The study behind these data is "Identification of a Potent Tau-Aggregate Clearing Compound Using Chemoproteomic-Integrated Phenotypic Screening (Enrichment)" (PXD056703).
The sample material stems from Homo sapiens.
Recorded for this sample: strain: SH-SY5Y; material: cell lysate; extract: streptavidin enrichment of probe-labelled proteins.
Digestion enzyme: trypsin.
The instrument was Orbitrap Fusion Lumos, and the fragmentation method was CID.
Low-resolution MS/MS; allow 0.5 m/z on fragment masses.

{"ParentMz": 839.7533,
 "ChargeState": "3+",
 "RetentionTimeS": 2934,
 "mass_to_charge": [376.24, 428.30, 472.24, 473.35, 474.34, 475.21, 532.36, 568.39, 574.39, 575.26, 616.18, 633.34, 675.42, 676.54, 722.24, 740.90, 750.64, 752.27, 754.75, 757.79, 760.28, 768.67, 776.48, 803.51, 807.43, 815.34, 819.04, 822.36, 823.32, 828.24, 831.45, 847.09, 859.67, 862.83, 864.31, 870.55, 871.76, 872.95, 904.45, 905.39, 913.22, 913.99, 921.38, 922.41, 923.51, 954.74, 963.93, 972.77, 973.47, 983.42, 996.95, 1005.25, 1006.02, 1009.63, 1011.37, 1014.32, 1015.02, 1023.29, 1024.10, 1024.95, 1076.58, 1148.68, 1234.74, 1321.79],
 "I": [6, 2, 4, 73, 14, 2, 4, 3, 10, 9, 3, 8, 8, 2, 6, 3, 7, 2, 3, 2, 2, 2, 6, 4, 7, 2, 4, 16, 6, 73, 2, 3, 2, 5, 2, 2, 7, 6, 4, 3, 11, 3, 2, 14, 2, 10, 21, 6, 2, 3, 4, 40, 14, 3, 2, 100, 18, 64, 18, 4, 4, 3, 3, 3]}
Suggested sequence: NASMNTQHGTATEVAVETTTPK[TMT6plex]
Confidence: favoured, 65%
Observed mass: 2516.238 Da
What each peak is: 376.24: y1, 473.35: y2, 574.39: y3, 675.42: y4, 776.48: y5, 922.41: b18(2+), 1023.29: b20(2+), 913.22: b18-H2O(2+) or b18-NH3(2+), 963.93: b19-NH3(2+) or b19-H2O(2+), 474.34: y2 M+1, 676.54: y4 M+1